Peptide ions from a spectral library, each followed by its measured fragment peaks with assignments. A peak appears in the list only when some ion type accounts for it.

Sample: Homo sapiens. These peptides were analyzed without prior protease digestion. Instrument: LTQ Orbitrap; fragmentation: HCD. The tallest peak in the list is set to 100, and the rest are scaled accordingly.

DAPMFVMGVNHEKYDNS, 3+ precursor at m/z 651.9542
110.071 Th / 38 = H immonium
120.080 Th / 61 = F immonium
136.075 Th / 50 = Y immonium
159.076 Th / 100 = a2
187.071 Th / 27 = b2
203.066 Th / 14 = y2-17
220.092 Th / 16 = y2
284.123 Th / 16 = b3
288.136 Th / 11 = internal-VMG
376.168 Th / 59 = internal-PMF
378.184 Th / 26 = internal-MFV
475.236 Th / 25 = internal-PMFV
581.759 Th / 13 = y10^2+
589.931 Th / 13 = y15^3+
626.275 Th / 17 = y5
638.766 Th / 14 = y11-17^2+
647.279 Th / 27 = y11^2+
663.297 Th / 12 = internal-PMFVMG
696.812 Th / 18 = y12^2+
755.319 Th / 16 = y6
761.836 Th / 11 = y13-17^2+
770.347 Th / 35 = y13^2+
827.357 Th / 9 = y14-17^2+
835.868 Th / 17 = y14^2+
892.376 Th / 18 = y7
1006.419 Th / 19 = y8
1145.480 Th / 13 = y10-17
1162.509 Th / 29 = y10
1276.526 Th / 14 = y11-17
1293.550 Th / 26 = y11
Confidence: confident

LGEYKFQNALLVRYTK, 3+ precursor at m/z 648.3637
120.080 Th / 18 = F immonium
129.102 Th / 61 = y1-18
130.086 Th / 10 = y1-17
136.075 Th / 28 = Y immonium
143.117 Th / 12 = a2
147.112 Th / 11 = y1
171.112 Th / 33 = b2
187.071 Th / 9 = internal-GE
248.160 Th / 5 = y2
272.159 Th / 5 = a3
276.133 Th / 7 = internal-FQ
292.164 Th / 19 = internal-YK
300.154 Th / 26 = b3
350.133 Th / 7 = internal-GEY
390.241 Th / 8 = y6^2+
411.223 Th / 5 = y3
435.223 Th / 6 = a4
439.230 Th / 5 = internal-YKF
446.783 Th / 7 = y7^2+
461.212 Th / 4 = internal-FQNA
463.217 Th / 6 = b4
482.231 Th / 6 = b8-17^2+
490.744 Th / 9 = b8^2+
526.262 Th / 7 = b9^2+
567.325 Th / 20 = y4
610.667 Th / 8 = y15^3+
666.392 Th / 53 = y5
676.886 Th / 16 = y11^2+
732.423 Th / 6 = y12-17^2+
738.383 Th / 6 = b6
740.934 Th / 19 = y12^2+
761.464 Th / 6 = y6-18
762.453 Th / 7 = y6-17
779.476 Th / 100 = y6
813.952 Th / 5 = y13-17^2+
822.466 Th / 20 = y13^2+
866.440 Th / 9 = b7
886.987 Th / 8 = y14^2+
887.490 Th / 9 = y14^2+ 13C
892.559 Th / 53 = y7
906.988 Th / 11 = y15-17^2+
915.496 Th / 39 = y15^2+
963.596 Th / 19 = y8
980.481 Th / 8 = b8
1034.491 Th / 5 = b9-17
1051.519 Th / 17 = b9
1077.637 Th / 22 = y9
1164.602 Th / 4 = b10
1188.673 Th / 4 = y10-17
1205.697 Th / 13 = y10
1352.764 Th / 16 = y11
Confidence: confident

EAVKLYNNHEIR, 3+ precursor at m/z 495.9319
110.071 Th / 100 = H immonium
136.075 Th / 78 = Y immonium
173.092 Th / 73 = a2
175.118 Th / 49 = y1
183.076 Th / 30 = b2-18
201.087 Th / 58 = b2
228.170 Th / 28 = internal-VK
277.655 Th / 43 = y4^2+
288.202 Th / 96 = y2
383.184 Th / 17 = y6-17^2+
391.698 Th / 26 = y6^2+
396.214 Th / 16 = y9^3+
417.244 Th / 84 = y3
464.714 Th / 36 = y7-17^2+
473.230 Th / 64 = y7^2+
489.927 Th / 73 = precursor-18^3+
521.257 Th / 39 = y8-17^2+
523.324 Th / 35 = b5-18
529.772 Th / 76 = y8^2+
554.304 Th / 67 = y4
585.305 Th / 37 = y9-17^2+
593.819 Th / 92 = y9^2+
643.353 Th / 25 = y10^2+
668.346 Th / 44 = y5
765.362 Th / 25 = y6-17
782.389 Th / 69 = y6
928.426 Th / 24 = y7-17
945.451 Th / 71 = y7
1058.536 Th / 48 = y8
Confidence: confident

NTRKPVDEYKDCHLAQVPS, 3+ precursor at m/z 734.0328
110.071 Th / 8 = H immonium
136.075 Th / 5 = Y immonium
203.102 Th / 100 = y2
302.170 Th / 5 = y3
372.197 Th / 5 = b3
500.292 Th / 7 = b4
793.869 Th / 13 = b13^2+
811.441 Th / 19 = b7
836.403 Th / 7 = y8-18
850.411 Th / 13 = b14^2+
850.913 Th / 15 = b14^2+ 13C
877.420 Th / 5 = b15-17^2+
885.932 Th / 23 = b15^2+
940.485 Th / 9 = b8
949.959 Th / 18 = b16^2+
950.463 Th / 29 = b16^2+ 13C
999.493 Th / 13 = b17^2+
1103.545 Th / 4 = b9
Confidence: confident